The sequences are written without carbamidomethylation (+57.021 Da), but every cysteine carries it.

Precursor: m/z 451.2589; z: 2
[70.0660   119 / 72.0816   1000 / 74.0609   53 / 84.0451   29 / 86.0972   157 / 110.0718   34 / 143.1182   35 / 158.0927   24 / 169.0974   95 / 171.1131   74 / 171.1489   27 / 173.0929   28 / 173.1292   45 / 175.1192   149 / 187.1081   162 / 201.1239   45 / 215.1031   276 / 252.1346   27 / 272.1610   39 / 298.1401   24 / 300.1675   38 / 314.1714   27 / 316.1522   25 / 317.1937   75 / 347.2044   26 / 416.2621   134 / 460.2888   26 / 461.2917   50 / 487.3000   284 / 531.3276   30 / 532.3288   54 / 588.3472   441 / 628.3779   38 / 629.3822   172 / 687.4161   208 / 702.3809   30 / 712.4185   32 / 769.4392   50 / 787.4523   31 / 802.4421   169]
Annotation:
175.1192: y1
317.1937: y3
416.2621: y4
487.3000: y5
588.3472: y6
687.4161: y7
802.4421: y8
215.1031: b2
314.1714: b3
158.0927: y1-17
300.1675: y3-17
187.1081: a2
143.1182: internal-AV-28
171.1131: internal-AV
173.0929: internal-TA
173.1292: internal-VT-28
201.1239: internal-VT
272.1610: internal-VTA
298.1401: internal-DVT-18
316.1522: internal-DVT
72.0816: immonium V
74.0609: immonium T
Ranked matches: {"VDVTAVAAR": "99%"}
Molecular formula: C38H68N12O13 | Calculated monoisotopic mass: 900.5029 Da | Error: +0.4 ppm | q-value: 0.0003 | Protein: Trigger factor (tig, A0ABY3ZBJ6) | Position in protein: 232-240 | Protein's organism: Streptomyces rimosus | Measured neutral mass: 900.503 Da

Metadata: organism=Streptomyces rimosus subsp. rimosus. The sample: material: cells. Protein cleavage by trypsin. The mass spectrometer used for acquisition was Q Exactive HF. These are deconvoluted peaks, so an ion of higher charge, the precursor included, can appear at its 1+ m/z.